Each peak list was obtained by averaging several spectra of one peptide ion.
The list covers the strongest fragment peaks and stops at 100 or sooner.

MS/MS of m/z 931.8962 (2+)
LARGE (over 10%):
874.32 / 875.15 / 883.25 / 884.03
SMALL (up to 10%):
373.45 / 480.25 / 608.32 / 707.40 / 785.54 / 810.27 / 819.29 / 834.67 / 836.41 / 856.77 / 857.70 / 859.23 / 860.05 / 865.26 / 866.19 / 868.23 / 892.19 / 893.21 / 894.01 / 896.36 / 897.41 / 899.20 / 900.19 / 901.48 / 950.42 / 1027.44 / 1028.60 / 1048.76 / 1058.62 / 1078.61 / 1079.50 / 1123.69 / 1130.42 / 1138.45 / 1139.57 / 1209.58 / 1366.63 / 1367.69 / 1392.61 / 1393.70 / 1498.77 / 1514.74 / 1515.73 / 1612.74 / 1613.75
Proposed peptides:
1) HINDQVENQMNS[+79.9663]PTR, probability 0.95
Modified residues: phosphorylation on S12
Calculated monoisotopic mass: 1861.7778 Da
Explained intensity: 55%
Bond coverage: 7 of 14
Residues whose order the peaks leave open: H1-I2, N3-D4, Q5-V6, Q9-M10, N11-S12, P13-R15
Assigned peaks: 883.25 is p-98(2+), 1138.45 is y9-18, 1366.63 is y11-17, 836.41 is b7, 1612.74 is y13, 1392.61 is b12-98, 1027.44 is y8, 480.25 is b4, 707.40 is b6, 819.29 is b7-17, 373.45 is y3, 1367.69 is y11-17 isotope, 1028.60 is y8 isotope, 950.42 is b8, 1514.74 is y13-98, 1393.70 is b12-98 isotope, 1613.75 is y13 isotope, 1209.58 is b10, 1139.57 is y9-18 isotope

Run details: The sample material stems from Plasmodium falciparum. Spectra were acquired by CID fragmentation. The fragment scans are low resolution (about ±0.5 m/z).